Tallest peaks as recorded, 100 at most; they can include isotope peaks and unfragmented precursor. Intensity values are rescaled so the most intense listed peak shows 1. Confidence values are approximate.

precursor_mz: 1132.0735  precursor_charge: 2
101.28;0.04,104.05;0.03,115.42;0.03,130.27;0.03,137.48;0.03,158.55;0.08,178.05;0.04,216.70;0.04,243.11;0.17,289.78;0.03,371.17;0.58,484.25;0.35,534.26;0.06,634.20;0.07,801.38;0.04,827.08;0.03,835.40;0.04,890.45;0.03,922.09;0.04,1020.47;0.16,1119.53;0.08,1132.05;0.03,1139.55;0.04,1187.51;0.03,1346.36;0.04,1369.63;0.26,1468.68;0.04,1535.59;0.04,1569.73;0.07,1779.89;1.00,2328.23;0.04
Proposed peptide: NQQLPLTVSYVGQTAEGAQMK
Confidence in the match: good, 90%
Mods: none | Calculated mass: 2262.1314 Da | Precursor mass error: +0.4 ppm | Intensity explained: 79% | Bonds covered: 10 of 20 | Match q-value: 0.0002 | Source protein: Chain length determinant protein (wzzB, P76372) | Position in protein: 127-147 | Organism: Escherichia coli | Neutral mass: 2262.132 Da | Order not shown by the fragments: N1-Q2, P5-L6, S9-Y10, G12-Q13, T14-E16, G17-K21
Peak assignments:
ion	m/z
b2	243.11
b3	371.17
b4	484.25
y5	534.26
y8	835.40
y17(2+)	890.45
y10	1020.47
y11	1119.53
y13	1369.63
y14	1468.68
y15	1569.73
y17	1779.89

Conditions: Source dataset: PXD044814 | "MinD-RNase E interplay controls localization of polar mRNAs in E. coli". Taxon: Escherichia coli. Recorded for this sample: strain: chi1488 (minicell-producing); material: minicells (cell poles); extract: anti-GFP pull-down of MS2-GFP-bound RNA, on-bead tryptic digest. The protease used was trypsin. MS/MS acquired on Q Exactive Plus. Note that fragments of known charge are reported as if singly charged.